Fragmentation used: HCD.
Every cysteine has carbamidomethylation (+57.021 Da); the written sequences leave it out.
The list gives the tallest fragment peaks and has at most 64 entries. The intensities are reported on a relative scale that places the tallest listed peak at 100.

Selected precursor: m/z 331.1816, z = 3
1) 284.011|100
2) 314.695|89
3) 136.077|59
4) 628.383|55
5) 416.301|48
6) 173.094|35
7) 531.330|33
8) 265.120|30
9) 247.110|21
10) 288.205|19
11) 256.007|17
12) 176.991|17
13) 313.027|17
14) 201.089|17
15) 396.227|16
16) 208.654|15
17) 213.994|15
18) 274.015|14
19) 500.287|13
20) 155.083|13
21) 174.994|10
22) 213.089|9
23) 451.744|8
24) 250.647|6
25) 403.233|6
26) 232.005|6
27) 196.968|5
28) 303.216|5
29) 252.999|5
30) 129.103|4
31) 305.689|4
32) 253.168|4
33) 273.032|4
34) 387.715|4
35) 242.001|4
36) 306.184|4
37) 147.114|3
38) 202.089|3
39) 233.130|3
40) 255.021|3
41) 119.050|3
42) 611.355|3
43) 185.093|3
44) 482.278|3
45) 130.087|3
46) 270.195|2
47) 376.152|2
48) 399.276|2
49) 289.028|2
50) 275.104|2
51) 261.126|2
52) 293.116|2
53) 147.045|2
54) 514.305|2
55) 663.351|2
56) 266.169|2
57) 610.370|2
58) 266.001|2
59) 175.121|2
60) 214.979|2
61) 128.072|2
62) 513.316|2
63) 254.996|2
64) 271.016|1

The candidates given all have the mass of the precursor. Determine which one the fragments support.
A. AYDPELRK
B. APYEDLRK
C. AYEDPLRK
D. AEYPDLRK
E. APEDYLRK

Candidate D. Count of matched b and y ions: 4 for A, 6 for B, 6 for C, 10 for D and 4 for E.

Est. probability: 99%
Fragment matches: 147.114 (y1), 303.216 (y2), 416.301 (y3), 208.654 (y3++), 531.330 (y4), 266.169 (y4++), 628.383 (y5), 314.695 (y5++), 396.227 (y6++), 201.089 (b2), 129.103 (y1-H2O), 130.087 (y1-NH3), 399.276 (y3-NH3), 513.316 (y4-H2O), 514.305 (y4-NH3), 610.370 (y5-H2O), 611.355 (y5-NH3), 305.689 (y5-H2O++), 306.184 (y5-NH3++), 387.715 (y6-NH3++), 451.744 (y7-H2O++), 173.094 (a2), 185.093 (PD-CO internal), 213.089 (PD internal), 233.130 (YP-CO internal), 261.126 (YP internal), 265.120 (EY-CO internal), 270.195 (LR internal), 275.104 (EY-H2O internal), 293.116 (EY internal), 376.152 (YPD internal), 482.278 (PDLR internal), 136.077 (imm Y)